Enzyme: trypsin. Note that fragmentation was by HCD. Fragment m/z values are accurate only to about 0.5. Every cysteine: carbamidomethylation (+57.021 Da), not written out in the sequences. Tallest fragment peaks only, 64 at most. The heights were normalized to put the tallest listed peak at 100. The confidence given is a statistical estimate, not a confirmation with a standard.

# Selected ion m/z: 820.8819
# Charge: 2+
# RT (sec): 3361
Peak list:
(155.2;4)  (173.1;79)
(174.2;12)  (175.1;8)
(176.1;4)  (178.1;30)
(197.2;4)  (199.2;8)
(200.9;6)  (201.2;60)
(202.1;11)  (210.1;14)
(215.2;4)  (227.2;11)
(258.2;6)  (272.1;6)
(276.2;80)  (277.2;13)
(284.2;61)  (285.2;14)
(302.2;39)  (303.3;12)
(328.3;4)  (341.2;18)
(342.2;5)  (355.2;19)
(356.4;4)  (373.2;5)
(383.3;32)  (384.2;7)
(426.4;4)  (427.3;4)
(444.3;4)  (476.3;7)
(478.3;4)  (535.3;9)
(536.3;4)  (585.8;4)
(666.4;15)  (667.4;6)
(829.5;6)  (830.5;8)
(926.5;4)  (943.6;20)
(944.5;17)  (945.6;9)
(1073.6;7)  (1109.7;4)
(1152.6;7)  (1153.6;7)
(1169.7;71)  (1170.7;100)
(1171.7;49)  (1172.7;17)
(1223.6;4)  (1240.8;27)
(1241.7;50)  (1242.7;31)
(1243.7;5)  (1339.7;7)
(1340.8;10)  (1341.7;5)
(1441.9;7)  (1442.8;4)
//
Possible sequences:
#1 SITVAPENYMGSDTR | 99%
Mods: none
Elemental formula: C68H109N19O26S
Matched intensity: 49%
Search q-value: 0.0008
Measured neutral mass: 1639.749 Da
Specificity: one end was not made by the enzyme
Peak identities:
mz,ion
276.2,y2
478.3,y4
535.3,y5
666.4,y6
829.5,y7
943.6,y8
1169.7,y10
1240.8,y11
1339.7,y12
201.2,b2
302.2,b3
258.2,y2-18
926.5,y8-17
1152.6,y10-17
1223.6,y11-17
284.2,b3-18
383.3,b4-18
173.1,a2
444.3,a5
384.2,b4-18 13C
536.3,y5 13C
667.4,y6 13C